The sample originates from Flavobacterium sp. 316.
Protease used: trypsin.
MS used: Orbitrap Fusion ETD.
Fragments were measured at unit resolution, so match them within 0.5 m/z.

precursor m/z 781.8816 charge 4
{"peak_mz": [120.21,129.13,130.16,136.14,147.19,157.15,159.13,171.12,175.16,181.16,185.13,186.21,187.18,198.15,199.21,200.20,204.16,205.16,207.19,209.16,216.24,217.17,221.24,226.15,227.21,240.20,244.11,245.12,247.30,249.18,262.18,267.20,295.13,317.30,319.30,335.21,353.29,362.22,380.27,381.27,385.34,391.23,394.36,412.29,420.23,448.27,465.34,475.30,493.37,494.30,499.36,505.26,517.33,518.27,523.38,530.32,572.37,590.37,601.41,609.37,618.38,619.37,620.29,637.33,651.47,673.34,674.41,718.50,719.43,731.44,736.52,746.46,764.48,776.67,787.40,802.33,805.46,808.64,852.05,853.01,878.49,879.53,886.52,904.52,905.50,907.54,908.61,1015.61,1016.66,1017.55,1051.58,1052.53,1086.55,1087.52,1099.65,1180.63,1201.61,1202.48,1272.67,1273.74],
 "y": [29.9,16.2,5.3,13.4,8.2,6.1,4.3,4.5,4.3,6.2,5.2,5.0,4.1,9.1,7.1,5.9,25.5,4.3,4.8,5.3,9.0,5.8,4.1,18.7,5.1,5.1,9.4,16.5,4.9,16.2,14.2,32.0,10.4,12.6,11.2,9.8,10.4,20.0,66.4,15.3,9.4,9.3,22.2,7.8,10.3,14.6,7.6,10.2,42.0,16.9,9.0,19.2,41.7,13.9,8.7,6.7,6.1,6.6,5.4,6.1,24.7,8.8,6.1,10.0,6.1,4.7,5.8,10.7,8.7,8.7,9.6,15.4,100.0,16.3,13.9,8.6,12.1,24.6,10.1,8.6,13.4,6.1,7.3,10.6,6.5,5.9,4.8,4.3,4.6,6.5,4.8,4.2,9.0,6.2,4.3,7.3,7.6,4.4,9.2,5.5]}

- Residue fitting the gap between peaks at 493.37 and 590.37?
  Difference 97.00, in line with proline (P) (residue mass 97.05).

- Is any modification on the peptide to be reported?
  Yes, the following: oxidation on M15.

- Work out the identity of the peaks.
  147.19 y1 +K | 204.16 y2 +G | 319.30 y3 +D | 420.23 y4 +T | 517.33 y5 +P | 618.38 y6 +T | 731.44 y7 +I | 878.49 y8 +F | 1015.61 y9 +H | 1086.55 y10 +A | 1201.61 y11 +D | 1272.67 y12 +A | 808.64 y15++ +PM[Oxidation]V | 852.05 y16++ +S | 267.20 b2 +EH | 380.27 b3 +I | 493.37 b4 +I | 247.30 b4++ | 590.37 b5 +P | 718.50 b6 +Q | 805.46 b7 +S | 904.52 b8 +V | 1051.58 b9 +F | 129.13 y1-H2O | 249.18 b2-H2O | 362.22 b3-H2O | 475.30 b4-H2O | 572.37 b5-H2O | 787.40 b7-H2O | 886.52 b8-H2O | 465.34 a4 | 120.21 Imm-F | 381.27 b3 M+1 | 494.30 b4 M+1 | 518.27 y5 M+1 | 619.37 y6 M+1 | 879.53 y8 M+1 | 905.50 b8 M+1 | 1087.52 y10 M+1 | 1202.48 y11 M+1 | 1273.74 y12 M+1

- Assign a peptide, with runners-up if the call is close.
  EHIIPQSVFNEQSPM[Oxidation]VADAHFITPTDGK (almost certain)

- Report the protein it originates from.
  Endonuclease I (NU08_0390, A0A444W582, Flavobacterium anhuiense), residues 110 to 137.